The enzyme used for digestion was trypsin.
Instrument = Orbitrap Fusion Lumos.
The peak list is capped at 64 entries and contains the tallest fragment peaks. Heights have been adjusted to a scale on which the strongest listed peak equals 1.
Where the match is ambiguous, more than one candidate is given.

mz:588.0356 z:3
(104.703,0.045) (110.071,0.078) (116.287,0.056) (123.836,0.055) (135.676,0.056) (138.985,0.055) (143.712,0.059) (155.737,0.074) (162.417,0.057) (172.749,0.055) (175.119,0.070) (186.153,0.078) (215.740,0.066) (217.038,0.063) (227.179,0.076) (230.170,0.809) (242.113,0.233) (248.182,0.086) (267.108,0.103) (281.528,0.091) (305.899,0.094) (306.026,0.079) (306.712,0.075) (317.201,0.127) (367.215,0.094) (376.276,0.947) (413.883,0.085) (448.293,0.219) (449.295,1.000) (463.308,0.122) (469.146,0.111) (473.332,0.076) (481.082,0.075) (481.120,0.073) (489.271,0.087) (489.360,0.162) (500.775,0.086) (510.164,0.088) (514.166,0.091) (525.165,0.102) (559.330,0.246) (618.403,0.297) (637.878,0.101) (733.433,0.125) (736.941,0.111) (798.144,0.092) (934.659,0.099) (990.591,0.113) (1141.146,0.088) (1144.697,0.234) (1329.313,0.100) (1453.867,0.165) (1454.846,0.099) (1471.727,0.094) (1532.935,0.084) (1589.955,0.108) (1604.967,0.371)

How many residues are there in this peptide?
Number of residues: 9.

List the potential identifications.
* (tmt)-SLEIK(tmt)DELK(tmt)	near certain, 99%

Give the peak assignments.
y1 = 376.276; y2 = 489.360; y3 = 618.403; y4 = 733.433; y4^2+ = 367.215; b1 = 317.201; b3 = 559.330; b6 = 1144.697; intact tag = 230.170

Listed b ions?
b1, b3 and b6.

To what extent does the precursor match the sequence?
From the calculated m/z, 588.0358, an error of -0.4 ppm follows.

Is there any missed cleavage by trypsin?
The number of missed sites is 1: after K5.

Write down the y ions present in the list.
y1, y2, y3 and y4.